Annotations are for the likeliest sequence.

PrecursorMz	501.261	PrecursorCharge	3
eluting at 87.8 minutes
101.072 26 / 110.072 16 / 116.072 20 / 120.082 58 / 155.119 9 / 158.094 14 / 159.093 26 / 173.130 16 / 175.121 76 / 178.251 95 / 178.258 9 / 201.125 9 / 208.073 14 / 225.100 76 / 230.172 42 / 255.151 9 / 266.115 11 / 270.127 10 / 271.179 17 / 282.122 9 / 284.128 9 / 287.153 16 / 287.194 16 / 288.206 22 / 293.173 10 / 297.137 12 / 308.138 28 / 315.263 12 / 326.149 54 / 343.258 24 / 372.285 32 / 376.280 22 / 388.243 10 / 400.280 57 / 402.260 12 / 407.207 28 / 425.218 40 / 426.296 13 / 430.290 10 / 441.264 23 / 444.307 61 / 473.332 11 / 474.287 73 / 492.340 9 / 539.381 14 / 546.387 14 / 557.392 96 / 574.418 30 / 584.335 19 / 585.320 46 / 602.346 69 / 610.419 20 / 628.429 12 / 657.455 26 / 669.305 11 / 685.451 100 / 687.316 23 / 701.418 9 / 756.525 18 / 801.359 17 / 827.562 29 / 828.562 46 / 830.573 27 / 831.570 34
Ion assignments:
mz,ion
175.121,y1 +R
288.206,y2 +L
474.287,y3 +W
602.346,y4 +Q
701.418,y5 +V
225.100,b2 +SH
326.149,b3 +T
425.218,b4 +V
687.316,b6 +FD
801.359,b7 +N
158.094,y1-NH3
271.179,y2-NH3
584.335,y4-H2O
585.320,y4-NH3
308.138,b3-H2O
407.207,b4-H2O
669.305,b6-H2O
101.072,Q immonium
110.072,H immonium
120.082,F immonium
159.093,W immonium
Leading candidate: SHTVFDNVQWLR (99%)
Modified residues: none | Chemical formula: C68H100N20O19 | Cleavages seen: 9 of 11 | Neutral mass: 1500.761 Da | Order taken from the database: S1-H2, F5-D6

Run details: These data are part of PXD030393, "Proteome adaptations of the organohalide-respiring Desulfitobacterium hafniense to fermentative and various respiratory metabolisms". Organism(s): Desulfitobacterium hafniense DCB-2. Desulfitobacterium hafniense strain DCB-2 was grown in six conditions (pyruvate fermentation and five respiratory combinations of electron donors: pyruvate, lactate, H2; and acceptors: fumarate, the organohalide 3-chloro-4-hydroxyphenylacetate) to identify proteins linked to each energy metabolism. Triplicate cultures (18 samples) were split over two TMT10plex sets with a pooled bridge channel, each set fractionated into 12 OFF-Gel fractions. Sample details: strain: DCB-2; material: cells; extract: OFF-Gel peptide fraction; fraction: 08. Protein digestion was performed with trypsin. Which instrument and fragmentation? Orbitrap Fusion Lumos and HCD.